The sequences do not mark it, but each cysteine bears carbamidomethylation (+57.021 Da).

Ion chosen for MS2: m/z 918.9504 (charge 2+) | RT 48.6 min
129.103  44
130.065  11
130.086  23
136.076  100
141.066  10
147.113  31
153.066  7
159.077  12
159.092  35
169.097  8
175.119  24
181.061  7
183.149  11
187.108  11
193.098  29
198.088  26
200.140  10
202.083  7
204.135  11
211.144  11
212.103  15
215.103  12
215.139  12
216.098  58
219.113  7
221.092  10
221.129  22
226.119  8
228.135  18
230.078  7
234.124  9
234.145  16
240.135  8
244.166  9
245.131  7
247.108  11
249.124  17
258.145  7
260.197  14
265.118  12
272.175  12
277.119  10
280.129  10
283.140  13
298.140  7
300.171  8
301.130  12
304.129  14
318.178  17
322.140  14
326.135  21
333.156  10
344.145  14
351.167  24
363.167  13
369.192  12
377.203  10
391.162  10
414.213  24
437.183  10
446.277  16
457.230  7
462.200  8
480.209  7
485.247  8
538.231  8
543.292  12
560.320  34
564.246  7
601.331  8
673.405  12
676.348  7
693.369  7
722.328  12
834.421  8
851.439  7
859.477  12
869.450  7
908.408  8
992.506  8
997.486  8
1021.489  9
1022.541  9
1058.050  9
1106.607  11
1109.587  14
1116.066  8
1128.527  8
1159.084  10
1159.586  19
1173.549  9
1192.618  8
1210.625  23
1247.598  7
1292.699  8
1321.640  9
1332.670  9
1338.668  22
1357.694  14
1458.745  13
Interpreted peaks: 129.103 -> y1-H2O | 130.086 -> y1-NH3 | 136.076 -> imm Y | 141.066 -> b2-H2O | 147.113 -> y1 | 159.077 -> b2 | 159.092 -> imm W | 198.088 -> b3-H2O | 216.098 -> b3 | 260.197 -> y2 | 304.129 -> internal GYT-H2O | 322.140 -> internal GYT | 414.213 -> internal WIN | 437.183 -> internal SYW | 446.277 -> y3 | 462.200 -> b5-H2O | 480.209 -> b5 | 538.231 -> internal TSYW | 543.292 -> y4-NH3 | 560.320 -> y4 | 673.405 -> y5 | 859.477 -> y6 | 1022.541 -> y7 | 1109.587 -> y8 | 1192.618 -> y9-H2O | 1210.625 -> y9 | 1357.694 -> y10 | 1458.745 -> y11
Peptide: ASGYTFTSYWINWIK - very strong, 99%
Molecular formula: C90H121N19O23
Monoisotopic mass: 1835.8883 Da
Error: -1.1 ppm
Share of listed intensity explained: 43%
Bonds covered: 13 of 14

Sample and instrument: The proteins underwent trypsin digestion. Measured on Q Exactive.